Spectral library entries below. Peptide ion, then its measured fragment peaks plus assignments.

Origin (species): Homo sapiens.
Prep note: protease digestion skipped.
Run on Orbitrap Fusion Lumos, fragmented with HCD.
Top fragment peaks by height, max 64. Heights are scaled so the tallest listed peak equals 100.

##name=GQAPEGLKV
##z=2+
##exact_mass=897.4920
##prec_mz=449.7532
Peak m/z | height | label
--- | --- | ---
110.0712 | 3 | 
118.0864 | 4 | y1+
120.0809 | 4 | 
129.0658 | 16 | 
129.1023 | 33 | 
136.0757 | 6 | 
141.0658 | 7 | 
141.1022 | 3 | internal AP-CO
152.0342 | 10 | 
158.0919 | 3 | a2+
169.0607 | 45 | b2-NH3+
169.0973 | 4 | internal AP
182.0813 | 4 | 
186.0872 | 100 | b2+
199.1078 | 3 | internal PE-CO
200.1394 | 5 | 
212.1029 | 9 | 
213.1231 | 5 | 
222.0876 | 3 | 
227.1023 | 7 | internal PE
229.1548 | 3 | y2-NH3+
240.0977 | 6 | b3-NH3+
242.1858 | 4 | internal LK
246.1810 | 25 | y2+
257.1243 | 21 | b3+
284.1239 | 17 | internal PEG
299.2082 | 2 | internal GLK
312.6893 | 3 | y6-H2O++
321.6945 | 40 | y6++
335.7017 | 3 | 
349.6885 | 3 | 
354.2133 | 3 | 
355.1616 | 4 | internal APEG
357.2126 | 5 | y7++
359.2649 | 4 | y3+
369.2131 | 19 | 
392.2325 | 6 | 
393.2130 | 2 | 
397.2076 | 22 | internal PEGL
406.2290 | 5 | 
412.2378 | 3 | y8-H2O++
416.2864 | 18 | y4+
435.7462 | 4 | 
440.2502 | 12 | 
440.7377 | 4 | 
441.2448 | 4 | 
468.2456 | 11 | 
490.2647 | 4 | 
491.2688 | 6 | 
525.3032 | 15 | internal PEGLK
527.3174 | 3 | y5-H2O+
543.3142 | 7 | 
545.3298 | 10 | y5+
588.3209 | 3 | 
596.3388 | 9 | 
606.3636 | 4 | 
614.3502 | 3 | 
618.3364 | 2 | 
624.3723 | 4 | y6-H2O+
642.3821 | 91 | y6+
695.4087 | 6 | y7-H2O+
713.4191 | 73 | y7+
717.4049 | 3 | 
824.4515 | 4 | y8-NH3+
END
Chance of being right: 99%

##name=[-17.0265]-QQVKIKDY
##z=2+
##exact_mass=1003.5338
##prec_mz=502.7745
Peak m/z | height | label
--- | --- | ---
120.0809 | 25 | 
129.0659 | 11 | 
129.1024 | 100 | 
136.0758 | 66 | imm(Y)
165.0547 | 18 | 
166.0527 | 6 | 
166.0862 | 9 | 
171.0765 | 8 | 
182.0812 | 64 | y1+
199.1806 | 19 | 
212.1031 | 13 | a2+
226.1186 | 10 | 
227.1752 | 6 | 
228.1707 | 25 | internal VK
240.0979 | 55 | b2+
242.1863 | 17 | internal KI
244.1292 | 8 | internal KD
251.1027 | 14 | 
253.0853 | 6 | 
262.0710 | 9 | 
279.0974 | 10 | y2-H2O+
297.1082 | 48 | y2+
299.0618 | 15 | 
311.1715 | 16 | a3+
333.6949 | 7 | y5++
338.1657 | 11 | 
339.1663 | 19 | b3+
341.2296 | 6 | 
357.2133 | 11 | internal IKD
370.2808 | 9 | internal KIK
383.2287 | 15 | y6++
403.2320 | 11 | b7-H2O++
412.2372 | 72 | b7++
421.2424 | 41 | 
425.2031 | 67 | y3+
467.2615 | 15 | b4+
467.2987 | 6 | 
467.3474 | 14 | 
477.7603 | 6 | 
479.7715 | 22 | 
485.3084 | 11 | internal KIKD
493.7698 | 13 | p-H2O++
494.2627 | 19 | p-NH3++
538.2875 | 37 | y4+
552.3510 | 15 | a5+
562.2776 | 11 | 
562.3352 | 17 | b5-H2O+
563.3294 | 6 | 
580.3457 | 79 | b5+
632.3375 | 14 | 
648.3739 | 6 | y5-H2O+
666.3835 | 65 | y5+
675.3245 | 22 | 
708.4410 | 24 | b6+
715.3739 | 14 | 
751.4457 | 9 | 
752.3989 | 9 | 
765.4510 | 22 | y6+
779.3716 | 41 | 
805.4579 | 14 | b7-H2O+
823.4702 | 31 | b7+
829.4606 | 6 | 
839.4258 | 6 | 
841.4789 | 44 | 
END
Chance of being right: 99%